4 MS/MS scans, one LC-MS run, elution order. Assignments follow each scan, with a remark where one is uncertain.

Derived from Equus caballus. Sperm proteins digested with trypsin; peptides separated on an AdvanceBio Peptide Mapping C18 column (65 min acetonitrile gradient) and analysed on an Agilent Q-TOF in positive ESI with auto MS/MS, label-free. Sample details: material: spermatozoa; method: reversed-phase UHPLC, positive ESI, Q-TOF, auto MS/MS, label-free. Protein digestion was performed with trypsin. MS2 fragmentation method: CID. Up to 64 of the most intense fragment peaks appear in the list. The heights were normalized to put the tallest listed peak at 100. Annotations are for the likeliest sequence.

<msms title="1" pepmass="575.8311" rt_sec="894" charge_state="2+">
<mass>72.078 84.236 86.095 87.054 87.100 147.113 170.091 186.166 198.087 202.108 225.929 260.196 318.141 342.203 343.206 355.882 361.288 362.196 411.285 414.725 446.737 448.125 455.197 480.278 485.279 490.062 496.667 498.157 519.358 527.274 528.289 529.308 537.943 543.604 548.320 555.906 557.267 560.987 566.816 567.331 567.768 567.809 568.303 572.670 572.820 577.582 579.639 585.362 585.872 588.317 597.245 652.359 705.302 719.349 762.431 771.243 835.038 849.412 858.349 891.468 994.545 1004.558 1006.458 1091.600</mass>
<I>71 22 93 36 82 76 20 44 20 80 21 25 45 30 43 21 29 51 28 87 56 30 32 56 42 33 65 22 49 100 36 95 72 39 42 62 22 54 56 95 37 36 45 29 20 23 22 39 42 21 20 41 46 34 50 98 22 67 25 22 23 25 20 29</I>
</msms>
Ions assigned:
147.113	y1
260.196	y2
994.545	y9
529.308	b5
891.468	b8
1004.558	b9
566.816	p-18^2
72.078	immonium V
86.095	immonium L/I
87.054	immonium N
Top hit: RATTVFNTLK (0.90)
Theoretical neutral mass: 1149.6506 Da
Bond coverage: 4 of 9
Source protein: Sperm equatorial segment protein 1 (SPESP1, A0A9L0RL64)
Species: Equus caballus
Observed mass: 1149.648 Da

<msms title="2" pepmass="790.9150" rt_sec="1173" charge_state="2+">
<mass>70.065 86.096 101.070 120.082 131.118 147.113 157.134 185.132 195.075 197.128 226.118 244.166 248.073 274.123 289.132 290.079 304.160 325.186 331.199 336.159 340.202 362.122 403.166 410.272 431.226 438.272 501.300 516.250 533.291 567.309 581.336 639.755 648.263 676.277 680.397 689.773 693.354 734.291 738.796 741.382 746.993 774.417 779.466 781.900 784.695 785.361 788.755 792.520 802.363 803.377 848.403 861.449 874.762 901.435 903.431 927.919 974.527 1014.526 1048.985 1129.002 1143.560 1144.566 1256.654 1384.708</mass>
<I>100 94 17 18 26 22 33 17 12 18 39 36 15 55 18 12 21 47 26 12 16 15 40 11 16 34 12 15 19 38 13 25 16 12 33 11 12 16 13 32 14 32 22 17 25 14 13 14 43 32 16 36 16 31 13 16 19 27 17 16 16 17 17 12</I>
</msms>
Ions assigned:
304.160	y2
802.363	y7
901.435	y8
1014.526	y9
1143.560	y10
1256.654	y11
1384.708	y12
741.382	y13^2
197.128	b2
325.186	b3
438.272	b4
567.309	b5
680.397	b6
779.466	b7
410.272	a4
781.900	p-18^2
70.065	immonium P
86.096	immonium L/I
101.070	immonium Q
1144.566	y10 M+1
Top hit: VPQLEIVPNSAEER (0.99)
Theoretical neutral mass: 1579.8206 Da
Bond coverage: 8 of 13
Source protein: Alpha-S1-casein (CSN1S1, P02662)
Species: Bos taurus
Observed mass: 1579.815 Da
Likely co-fragmented peptide: IC(cam)ELC(cam)SC(cam)KDETLSC(cam)IGLSPK (3+, m/z 790.70): y1 147.113, y2 244.166, b2 274.123, y3 331.199, b3 403.166, y5 501.300, b4 516.250, b5 676.277, y7 774.417, y8 861.449, y9 974.527

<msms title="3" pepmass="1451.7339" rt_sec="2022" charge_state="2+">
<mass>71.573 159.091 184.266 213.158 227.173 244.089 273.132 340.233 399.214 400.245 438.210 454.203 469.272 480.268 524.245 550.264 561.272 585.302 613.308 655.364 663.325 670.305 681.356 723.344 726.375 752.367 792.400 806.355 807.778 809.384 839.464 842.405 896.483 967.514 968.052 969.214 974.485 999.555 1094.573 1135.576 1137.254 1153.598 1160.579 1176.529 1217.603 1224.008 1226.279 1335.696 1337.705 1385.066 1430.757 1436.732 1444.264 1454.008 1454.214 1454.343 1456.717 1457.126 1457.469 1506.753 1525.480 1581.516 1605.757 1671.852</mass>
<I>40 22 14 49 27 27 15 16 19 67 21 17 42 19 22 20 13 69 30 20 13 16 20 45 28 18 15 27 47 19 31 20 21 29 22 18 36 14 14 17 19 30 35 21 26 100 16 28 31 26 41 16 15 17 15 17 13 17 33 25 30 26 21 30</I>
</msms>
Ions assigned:
561.272	y4
809.384	y6
1335.696	y11
1217.603	y21^2
227.173	b2
469.272	b5
726.375	b8
839.464	b9
896.483	b10
967.514	b11
1153.598	b12
1436.732	b14
1135.576	b12-18
159.091	immonium W
Top hit: IIGGQDAALGAWPWMVSLQVFTYHNK (0.90)
Theoretical neutral mass: 2901.4636 Da
Bond coverage: 11 of 25
Source protein: Acrosin (ACR, F6ZRT9)
Species: Equus caballus
Observed mass: 2901.453 Da

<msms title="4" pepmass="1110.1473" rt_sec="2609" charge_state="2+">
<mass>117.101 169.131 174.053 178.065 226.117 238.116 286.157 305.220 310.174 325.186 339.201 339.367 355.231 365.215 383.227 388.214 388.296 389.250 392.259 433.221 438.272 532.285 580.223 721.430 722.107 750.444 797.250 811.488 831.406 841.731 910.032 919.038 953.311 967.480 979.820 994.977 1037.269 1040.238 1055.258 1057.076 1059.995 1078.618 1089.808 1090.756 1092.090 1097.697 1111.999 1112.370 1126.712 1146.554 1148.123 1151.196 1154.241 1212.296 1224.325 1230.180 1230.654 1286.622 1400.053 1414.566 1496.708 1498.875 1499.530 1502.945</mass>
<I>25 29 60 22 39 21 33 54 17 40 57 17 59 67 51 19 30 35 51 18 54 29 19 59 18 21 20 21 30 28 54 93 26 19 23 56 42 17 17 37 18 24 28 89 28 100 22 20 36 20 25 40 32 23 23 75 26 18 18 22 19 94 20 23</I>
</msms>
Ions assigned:
389.250	y3
1078.618	y10
1498.875	y14
919.038	y17^2
383.227	b4
721.430	b7
910.032	y17-18^2
365.215	b4-18
169.131	a2
355.231	a4
325.186	internal-VPQ
339.201	internal-PQL
438.272	internal-VPQL
Top hit: VPSVPQLPPLLGMLLAGFTIR (0.60)
Observed mass: 2218.280 Da